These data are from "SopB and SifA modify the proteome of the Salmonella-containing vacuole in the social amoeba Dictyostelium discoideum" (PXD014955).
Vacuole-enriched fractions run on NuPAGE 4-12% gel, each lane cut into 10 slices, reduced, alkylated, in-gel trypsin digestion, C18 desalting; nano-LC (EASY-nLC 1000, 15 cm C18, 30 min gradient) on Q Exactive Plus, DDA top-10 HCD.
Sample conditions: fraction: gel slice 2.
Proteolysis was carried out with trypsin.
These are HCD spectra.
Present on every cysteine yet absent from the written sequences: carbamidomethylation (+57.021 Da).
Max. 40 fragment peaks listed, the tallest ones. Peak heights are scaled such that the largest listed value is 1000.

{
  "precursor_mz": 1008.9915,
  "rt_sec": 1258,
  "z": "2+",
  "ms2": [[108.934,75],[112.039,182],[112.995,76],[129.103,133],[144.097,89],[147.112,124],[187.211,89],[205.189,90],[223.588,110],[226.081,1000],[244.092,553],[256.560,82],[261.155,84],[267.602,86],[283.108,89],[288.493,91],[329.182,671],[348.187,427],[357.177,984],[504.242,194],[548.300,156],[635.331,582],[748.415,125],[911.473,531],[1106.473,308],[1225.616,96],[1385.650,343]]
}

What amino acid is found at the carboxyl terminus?
K, lysine.

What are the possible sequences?
[Acetyl]-SNIFQSCNIYLSTVSNK (very high)

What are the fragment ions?
226.081	b2-H2O
357.177	b3
329.182	a3
635.331	y6
244.092	b2
911.473	y8
348.187	y3
1385.650	y12
1106.473	b9
504.242	b4
548.300	y5
129.103	y1-H2O
748.415	y7
147.112	y1
261.155	y2

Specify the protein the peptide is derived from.
Poly [ADP-ribose] polymerase (DDB_G0289141, Q54HY5, Dictyostelium discoideum), residues 2 to 18.